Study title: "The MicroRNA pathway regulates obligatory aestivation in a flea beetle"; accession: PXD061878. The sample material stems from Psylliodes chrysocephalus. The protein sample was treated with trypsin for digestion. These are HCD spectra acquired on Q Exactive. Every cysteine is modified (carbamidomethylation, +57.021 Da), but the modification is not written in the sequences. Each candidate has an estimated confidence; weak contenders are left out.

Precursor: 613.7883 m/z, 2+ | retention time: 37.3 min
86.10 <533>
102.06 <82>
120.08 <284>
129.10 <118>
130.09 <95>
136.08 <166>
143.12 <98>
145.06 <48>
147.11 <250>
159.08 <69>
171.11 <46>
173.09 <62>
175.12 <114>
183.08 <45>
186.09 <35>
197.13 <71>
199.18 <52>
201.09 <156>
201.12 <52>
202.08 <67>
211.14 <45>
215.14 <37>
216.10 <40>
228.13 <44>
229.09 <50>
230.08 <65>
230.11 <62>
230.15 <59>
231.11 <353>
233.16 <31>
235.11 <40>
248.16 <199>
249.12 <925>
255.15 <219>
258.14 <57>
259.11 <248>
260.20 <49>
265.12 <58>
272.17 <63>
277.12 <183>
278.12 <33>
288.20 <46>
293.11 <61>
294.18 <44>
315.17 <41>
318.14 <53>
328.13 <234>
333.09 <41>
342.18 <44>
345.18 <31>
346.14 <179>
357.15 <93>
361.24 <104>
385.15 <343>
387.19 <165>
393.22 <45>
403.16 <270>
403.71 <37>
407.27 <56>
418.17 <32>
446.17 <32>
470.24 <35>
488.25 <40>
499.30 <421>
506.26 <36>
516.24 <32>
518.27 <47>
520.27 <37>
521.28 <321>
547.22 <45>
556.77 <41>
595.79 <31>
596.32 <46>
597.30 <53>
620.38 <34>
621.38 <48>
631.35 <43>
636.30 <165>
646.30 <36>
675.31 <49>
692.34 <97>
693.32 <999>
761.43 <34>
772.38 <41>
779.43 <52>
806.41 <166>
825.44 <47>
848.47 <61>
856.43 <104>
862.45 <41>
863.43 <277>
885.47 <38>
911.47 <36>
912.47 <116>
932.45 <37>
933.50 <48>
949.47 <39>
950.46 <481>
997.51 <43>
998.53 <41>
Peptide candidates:
1. EFSGLGN[Deamidated]CLTK [99%]
Modifications: deamidation on N7
Elemental formula: C52H83N13O19S
Error: -2.3 ppm
Backbone bonds with an ion: 9 of 10
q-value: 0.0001
Species: Psylliodes chrysocephalus
What each peak is: 86.10 (imm(L/I)), 102.06 (a1), 120.08 (imm(F)), 129.10 (y1-H2O), 130.09 (y1-NH3), 143.12 (GL-CO internal), 145.06 (SG internal), 147.11 (y1), 171.11 (GL internal), 197.13 (LT-H2O internal), 215.14 (LT internal), 228.13 (GLG internal), 230.15 (y2-H2O), 235.11 (FS internal), 248.16 (y2), 249.12 (a2), 258.14 (SGL internal), 259.11 (b2-H2O), 277.12 (b2), 315.17 (SGLG internal), 333.09 (GN[Deamidated]C internal), 346.14 (b3-H2O), 361.24 (y3), 403.16 (b4-H2O), 403.71 (y7++), 446.17 (LGN[Deamidated]C internal), 516.24 (b5-H2O), 521.28 (y4), 636.30 (y5), 675.31 (y6-H2O), 693.32 (y6), 806.41 (y7), 863.43 (y8), 932.45 (y9-H2O), 950.46 (y9)